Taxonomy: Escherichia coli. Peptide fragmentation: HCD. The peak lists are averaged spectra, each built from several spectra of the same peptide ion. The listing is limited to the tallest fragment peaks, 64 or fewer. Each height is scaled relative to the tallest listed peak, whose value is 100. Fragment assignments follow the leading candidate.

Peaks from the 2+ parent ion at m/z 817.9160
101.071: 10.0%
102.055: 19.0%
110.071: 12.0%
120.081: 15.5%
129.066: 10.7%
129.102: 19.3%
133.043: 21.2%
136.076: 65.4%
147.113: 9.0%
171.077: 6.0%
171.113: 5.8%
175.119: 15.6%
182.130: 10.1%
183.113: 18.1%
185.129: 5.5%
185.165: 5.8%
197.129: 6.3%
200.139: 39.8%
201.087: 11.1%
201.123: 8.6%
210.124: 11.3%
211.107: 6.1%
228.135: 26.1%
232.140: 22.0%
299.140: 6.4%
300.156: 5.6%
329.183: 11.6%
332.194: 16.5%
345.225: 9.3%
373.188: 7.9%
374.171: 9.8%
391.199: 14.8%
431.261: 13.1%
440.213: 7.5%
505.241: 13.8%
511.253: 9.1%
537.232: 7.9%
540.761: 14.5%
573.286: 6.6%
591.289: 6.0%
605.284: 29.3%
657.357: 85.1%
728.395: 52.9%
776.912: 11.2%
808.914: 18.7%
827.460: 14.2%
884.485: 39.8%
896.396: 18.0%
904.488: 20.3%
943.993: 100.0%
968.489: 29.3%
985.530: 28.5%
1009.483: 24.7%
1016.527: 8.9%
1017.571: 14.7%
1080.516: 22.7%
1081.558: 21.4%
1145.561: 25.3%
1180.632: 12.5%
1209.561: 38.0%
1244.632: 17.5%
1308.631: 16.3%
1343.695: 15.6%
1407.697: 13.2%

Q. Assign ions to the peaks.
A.
Y immonium: 136.076
a2: 200.139
y8: 968.489
b2: 228.135
y2: 232.140
y8-CH4SO: 904.488
E immonium: 102.055
p-H2O 2+: 808.914
y10: 1244.632
y1: 175.119
y11-CH4SO: 1343.695
F immonium: 120.081
b3: 391.199
y9-CH4SO: 1017.571
y11: 1407.697
internal FLIG: 431.261
y10-CH4SO: 1180.632
b2-H2O: 210.124
a1: 101.071
b3-NH3: 374.171
y3: 345.225
b3-H2O: 373.188
b4-NH3: 537.232
internal YYL: 440.213
b2-NH3: 211.107

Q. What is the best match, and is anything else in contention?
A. QVYYLSM(+15.99)EFLIGR
Confidence in the match: 0.99

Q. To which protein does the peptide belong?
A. Glycogen phosphorylase (glgP, P0AC86), residues 71 to 83.

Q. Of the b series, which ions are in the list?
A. b2 and b3.